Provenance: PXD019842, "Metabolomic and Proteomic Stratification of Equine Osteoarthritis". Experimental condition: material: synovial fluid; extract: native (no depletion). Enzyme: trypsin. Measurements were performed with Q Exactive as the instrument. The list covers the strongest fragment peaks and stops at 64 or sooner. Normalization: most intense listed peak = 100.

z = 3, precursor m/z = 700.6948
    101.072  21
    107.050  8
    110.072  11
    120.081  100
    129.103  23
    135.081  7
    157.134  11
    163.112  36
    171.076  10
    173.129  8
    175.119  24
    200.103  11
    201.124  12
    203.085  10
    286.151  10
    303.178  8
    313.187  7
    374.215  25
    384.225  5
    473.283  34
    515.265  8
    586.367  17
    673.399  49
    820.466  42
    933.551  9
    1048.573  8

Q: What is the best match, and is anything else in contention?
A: LAQAMMAFSTDLFSLVAQR
Estimated probability: 99%

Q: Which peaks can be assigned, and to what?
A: 120.08 immonium F; 673.40 y6; 820.47 y7; 473.28 y4; 374.22 y3; 175.12 y1; 101.07 immonium Q; 586.37 y5; 201.12 SL internal; 200.10 AQ internal; 157.13 a2; 203.09 AM internal; 286.15 y2-17; 933.55 y8; 173.13 SL-28 internal; 1048.57 y9; 303.18 y2; 515.27 b5; 313.19 b3; 384.23 b4

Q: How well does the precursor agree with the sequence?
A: Taking 700.6921 as the calculated m/z, the error equals +3.9 ppm.

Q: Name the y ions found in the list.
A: y1, y2, y3, y4, y5, y6, y7, y8 and y9.

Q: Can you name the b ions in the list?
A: b3, b4 and b5.

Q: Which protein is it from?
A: Serpin family F member 2 (SERPINF2, A0A9L0TER8), residues 146 to 164.